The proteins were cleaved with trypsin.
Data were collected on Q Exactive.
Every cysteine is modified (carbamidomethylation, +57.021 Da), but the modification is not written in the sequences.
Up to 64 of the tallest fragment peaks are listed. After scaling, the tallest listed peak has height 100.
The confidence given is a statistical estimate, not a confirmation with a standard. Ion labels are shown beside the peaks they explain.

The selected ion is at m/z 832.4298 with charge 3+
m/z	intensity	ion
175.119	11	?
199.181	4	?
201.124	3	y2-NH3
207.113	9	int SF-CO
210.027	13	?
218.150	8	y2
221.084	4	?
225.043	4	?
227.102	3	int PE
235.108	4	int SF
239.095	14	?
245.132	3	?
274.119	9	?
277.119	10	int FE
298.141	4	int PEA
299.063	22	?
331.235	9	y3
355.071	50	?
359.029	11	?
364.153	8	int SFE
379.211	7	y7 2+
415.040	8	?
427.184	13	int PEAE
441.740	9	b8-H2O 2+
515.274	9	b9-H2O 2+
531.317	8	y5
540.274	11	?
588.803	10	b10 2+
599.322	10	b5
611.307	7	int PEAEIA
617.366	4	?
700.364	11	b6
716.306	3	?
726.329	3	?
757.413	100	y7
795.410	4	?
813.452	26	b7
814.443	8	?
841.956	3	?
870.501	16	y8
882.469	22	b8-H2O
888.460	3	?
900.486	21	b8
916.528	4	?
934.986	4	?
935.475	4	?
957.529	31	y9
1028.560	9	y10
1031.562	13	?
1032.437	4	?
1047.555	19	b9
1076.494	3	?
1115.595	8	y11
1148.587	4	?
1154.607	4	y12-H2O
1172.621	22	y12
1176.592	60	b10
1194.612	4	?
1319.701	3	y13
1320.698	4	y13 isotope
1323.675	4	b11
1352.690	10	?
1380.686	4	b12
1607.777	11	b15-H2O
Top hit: RVDLDTLSFEFGSASIPEAEIAK
Est. probability: 99%
Modified residues: none
Monoisotopic mass: 2494.2591 Da
Mass error: +3.4 ppm
Intensity explained: 68%
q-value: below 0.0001
Further peaks fit a co-eluting peptide: VACQAADANMLSAYDWLNTAALK, charge 3, m/z 833.07; its peaks: 617.37 [y6], 716.31 [b7], 916.53 [y8], 1031.56 [y9], 1352.69 [y12]